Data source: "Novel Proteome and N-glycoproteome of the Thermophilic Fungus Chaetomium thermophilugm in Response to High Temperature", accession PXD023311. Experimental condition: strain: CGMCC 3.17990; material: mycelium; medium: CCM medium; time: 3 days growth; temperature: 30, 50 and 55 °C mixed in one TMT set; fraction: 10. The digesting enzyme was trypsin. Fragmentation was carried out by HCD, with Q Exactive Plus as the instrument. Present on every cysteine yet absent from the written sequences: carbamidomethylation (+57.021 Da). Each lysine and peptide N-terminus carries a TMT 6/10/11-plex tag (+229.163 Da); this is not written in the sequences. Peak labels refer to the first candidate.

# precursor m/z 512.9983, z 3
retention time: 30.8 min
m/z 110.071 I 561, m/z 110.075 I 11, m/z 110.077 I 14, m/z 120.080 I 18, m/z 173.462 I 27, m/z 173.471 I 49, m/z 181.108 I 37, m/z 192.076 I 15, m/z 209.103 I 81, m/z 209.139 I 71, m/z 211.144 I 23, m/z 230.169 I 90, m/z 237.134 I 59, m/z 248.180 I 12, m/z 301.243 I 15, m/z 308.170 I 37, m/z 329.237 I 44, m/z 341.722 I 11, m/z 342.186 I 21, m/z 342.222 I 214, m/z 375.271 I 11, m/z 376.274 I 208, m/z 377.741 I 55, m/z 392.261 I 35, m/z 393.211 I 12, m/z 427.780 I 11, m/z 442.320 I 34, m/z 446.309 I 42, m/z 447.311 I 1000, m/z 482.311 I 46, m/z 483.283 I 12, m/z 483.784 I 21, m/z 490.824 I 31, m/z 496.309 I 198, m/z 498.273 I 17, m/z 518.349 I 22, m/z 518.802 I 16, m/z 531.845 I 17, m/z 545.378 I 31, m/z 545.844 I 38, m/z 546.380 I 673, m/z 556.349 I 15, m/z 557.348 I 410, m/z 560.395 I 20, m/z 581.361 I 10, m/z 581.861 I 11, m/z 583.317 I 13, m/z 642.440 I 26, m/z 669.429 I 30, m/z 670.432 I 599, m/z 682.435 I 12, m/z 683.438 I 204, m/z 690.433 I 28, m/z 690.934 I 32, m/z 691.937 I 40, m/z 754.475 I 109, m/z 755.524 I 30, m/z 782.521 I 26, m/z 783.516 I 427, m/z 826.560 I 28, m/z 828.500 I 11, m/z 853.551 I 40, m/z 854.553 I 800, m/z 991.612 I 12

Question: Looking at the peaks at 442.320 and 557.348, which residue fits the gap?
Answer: A gap of 115.028 fits aspartate (D), residue mass 115.027.

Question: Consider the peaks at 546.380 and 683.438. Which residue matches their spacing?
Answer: Subtraction gives 137.058, which matches the residue mass of histidine (H) (137.059).

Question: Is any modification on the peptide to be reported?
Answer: No, nothing to report.

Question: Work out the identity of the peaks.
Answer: 376.274: y1, 447.311: y2, 546.380: y3, 683.438: y4, 342.222: y4^2, 754.475: y5, 377.741: y5^2, 490.824: y7^2, 329.237: b1, 442.320: b2, 557.348: b3, 670.432: b4, 783.516: b5, 854.553: b6, 991.612: b7, 496.309: b7^2, 545.844: b8^2, 581.361: b9^2, 482.311: y7-NH3^2, 301.243: a1, 642.440: a4, 755.524: a5, 826.560: a6, 181.108: int AH-CO, 209.103: int AH, 209.139: int HV-CO, 237.134: int HV, 308.170: int AHV, 110.071: imm. H, 230.169: tag ion, 581.861: b9^2 isotope

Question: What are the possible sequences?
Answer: VLDLIAHVAK
Probability correct: 99%

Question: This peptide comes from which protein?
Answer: Glyceraldehyde-3-phosphate dehydrogenase (CTHT_0004880, G0RXZ8, Chaetomium thermophilum), residues 323 to 332.

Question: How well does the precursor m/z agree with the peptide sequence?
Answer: That is an error of -4.8 ppm, since the calculated m/z is 513.0008.